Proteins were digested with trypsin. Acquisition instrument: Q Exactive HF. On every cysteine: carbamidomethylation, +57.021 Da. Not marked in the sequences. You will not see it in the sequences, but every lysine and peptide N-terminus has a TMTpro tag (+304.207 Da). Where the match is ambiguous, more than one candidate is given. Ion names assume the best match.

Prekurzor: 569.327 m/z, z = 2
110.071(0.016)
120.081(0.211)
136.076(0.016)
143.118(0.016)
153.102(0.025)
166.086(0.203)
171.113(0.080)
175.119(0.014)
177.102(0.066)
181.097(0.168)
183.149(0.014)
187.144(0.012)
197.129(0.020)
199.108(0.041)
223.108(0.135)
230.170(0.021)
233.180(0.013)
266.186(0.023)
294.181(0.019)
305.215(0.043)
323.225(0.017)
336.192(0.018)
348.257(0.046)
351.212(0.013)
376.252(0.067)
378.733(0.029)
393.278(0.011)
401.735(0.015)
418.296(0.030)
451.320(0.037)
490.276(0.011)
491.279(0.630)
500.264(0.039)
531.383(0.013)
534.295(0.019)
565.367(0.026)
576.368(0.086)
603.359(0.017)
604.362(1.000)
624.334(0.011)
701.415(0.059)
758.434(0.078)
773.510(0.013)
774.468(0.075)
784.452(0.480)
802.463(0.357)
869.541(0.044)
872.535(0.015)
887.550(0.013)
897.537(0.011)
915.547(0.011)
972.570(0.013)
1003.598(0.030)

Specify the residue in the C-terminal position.
Residue: phenylalanine (F).

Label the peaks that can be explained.
166.086: y1+
223.108: y2+
336.192: y3+
534.295: y5+
376.252: b1+
491.279: b2+
604.362: b3+
701.415: b4+
802.463: b5+
915.547: b6+
972.570: b7+
784.452: b5-H2O+
897.537: b6-H2O+
348.257: a1+
576.368: a3+
774.468: a5+
887.550: a6+
143.118: int(LG-CO)
171.113: int(LG)
181.097: int(PT-H2O)
199.108: int(PT)
120.081: immonium F
305.215: cleaved tag

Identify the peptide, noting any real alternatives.
1. ADLPTLGF [0.99]

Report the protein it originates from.
Adenylosuccinate lyase (Adsl, A6HSY1), residues 150 to 157.

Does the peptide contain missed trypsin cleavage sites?
No.